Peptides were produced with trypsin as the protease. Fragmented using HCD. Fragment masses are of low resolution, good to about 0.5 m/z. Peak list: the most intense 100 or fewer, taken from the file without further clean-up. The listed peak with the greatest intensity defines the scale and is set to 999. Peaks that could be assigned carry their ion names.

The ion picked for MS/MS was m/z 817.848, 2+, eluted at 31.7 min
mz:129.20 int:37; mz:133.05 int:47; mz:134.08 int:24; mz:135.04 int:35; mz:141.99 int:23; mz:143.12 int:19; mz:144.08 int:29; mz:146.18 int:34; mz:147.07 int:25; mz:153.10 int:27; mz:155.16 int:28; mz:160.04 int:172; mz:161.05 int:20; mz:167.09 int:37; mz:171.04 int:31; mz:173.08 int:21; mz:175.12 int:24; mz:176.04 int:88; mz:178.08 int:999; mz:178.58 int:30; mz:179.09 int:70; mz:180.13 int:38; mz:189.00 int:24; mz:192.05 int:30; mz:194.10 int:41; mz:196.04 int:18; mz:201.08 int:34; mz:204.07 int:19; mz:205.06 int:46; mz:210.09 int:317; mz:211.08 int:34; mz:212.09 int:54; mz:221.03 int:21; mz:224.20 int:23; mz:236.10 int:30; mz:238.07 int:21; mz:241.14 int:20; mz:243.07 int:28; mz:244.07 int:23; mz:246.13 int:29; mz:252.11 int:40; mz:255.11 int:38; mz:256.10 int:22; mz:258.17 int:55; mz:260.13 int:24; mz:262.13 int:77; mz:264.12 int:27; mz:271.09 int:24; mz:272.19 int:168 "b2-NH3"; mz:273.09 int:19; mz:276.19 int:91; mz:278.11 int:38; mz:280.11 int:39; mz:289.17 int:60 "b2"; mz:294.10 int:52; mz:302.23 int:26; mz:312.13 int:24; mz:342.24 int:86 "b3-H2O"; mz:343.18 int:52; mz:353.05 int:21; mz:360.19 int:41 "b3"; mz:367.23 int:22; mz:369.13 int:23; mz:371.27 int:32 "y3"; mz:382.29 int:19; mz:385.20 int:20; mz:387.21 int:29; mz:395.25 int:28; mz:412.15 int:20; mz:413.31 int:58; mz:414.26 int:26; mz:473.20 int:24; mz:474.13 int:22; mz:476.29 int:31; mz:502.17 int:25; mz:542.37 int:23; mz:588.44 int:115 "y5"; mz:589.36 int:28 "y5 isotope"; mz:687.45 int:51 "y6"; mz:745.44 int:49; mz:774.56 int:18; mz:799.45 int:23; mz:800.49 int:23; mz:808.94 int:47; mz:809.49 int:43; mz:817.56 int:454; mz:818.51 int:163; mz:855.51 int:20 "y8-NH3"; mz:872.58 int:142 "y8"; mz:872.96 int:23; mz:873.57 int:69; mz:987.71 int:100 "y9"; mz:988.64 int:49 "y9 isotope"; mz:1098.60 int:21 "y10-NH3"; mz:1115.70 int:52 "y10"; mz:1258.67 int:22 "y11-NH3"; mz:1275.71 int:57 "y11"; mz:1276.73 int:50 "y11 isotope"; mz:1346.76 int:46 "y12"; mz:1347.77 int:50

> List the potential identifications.
QC[Carbamidomethyl]AC[Carbamidomethyl]QDGQVGC[Carbamidomethyl]VPR (prob. 0.98)

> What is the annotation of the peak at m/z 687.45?
The ion y6 accounts for m/z 687.45: the last 6 residues (VGCVPR), charge 1+.

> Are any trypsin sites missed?
Count: 0.

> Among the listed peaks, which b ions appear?
b2 and b3.